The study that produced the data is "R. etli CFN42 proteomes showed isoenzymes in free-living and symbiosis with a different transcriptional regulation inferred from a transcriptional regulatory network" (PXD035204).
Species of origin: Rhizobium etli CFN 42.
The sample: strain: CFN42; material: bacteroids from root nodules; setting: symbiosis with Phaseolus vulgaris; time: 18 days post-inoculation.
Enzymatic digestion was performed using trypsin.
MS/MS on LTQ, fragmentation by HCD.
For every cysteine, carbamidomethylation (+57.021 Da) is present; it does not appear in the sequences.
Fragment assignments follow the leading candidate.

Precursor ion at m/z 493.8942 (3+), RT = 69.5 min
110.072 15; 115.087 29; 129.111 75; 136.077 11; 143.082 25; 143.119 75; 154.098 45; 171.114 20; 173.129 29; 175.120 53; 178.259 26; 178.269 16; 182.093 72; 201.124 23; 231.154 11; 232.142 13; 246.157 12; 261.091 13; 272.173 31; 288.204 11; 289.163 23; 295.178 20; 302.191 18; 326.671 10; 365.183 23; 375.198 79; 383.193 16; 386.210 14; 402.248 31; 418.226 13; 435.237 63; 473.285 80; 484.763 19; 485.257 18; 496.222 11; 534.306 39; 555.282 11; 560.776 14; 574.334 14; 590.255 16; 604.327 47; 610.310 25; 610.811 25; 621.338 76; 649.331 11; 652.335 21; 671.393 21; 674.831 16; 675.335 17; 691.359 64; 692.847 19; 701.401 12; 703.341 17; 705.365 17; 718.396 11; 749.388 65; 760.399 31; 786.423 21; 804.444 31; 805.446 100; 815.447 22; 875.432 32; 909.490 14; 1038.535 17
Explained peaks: 175.120 (y(1) +R), 232.142 (y(2) +G), 418.226 (y(3) +W), 555.282 (y(4) +H), 652.335 (y(5) +P), 326.671 (y(5)^2+), 749.388 (y(6) +P), 375.198 (y(6)^2+), 171.114 (b(2) +GL), 143.119 (a(2)), 110.072 (imm H)
Putative peptide: GLDGSGEDPPHWGR, 0.99
Modified residues: none
Error: +4.7 ppm
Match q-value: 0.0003
Source protein: Hypothetical conserved protein (RHE_CH03055, Q2K5R4)
Location: 429-442
Organism: Rhizobium etli
Residues the ladder does not order: G1-L2, D3-D8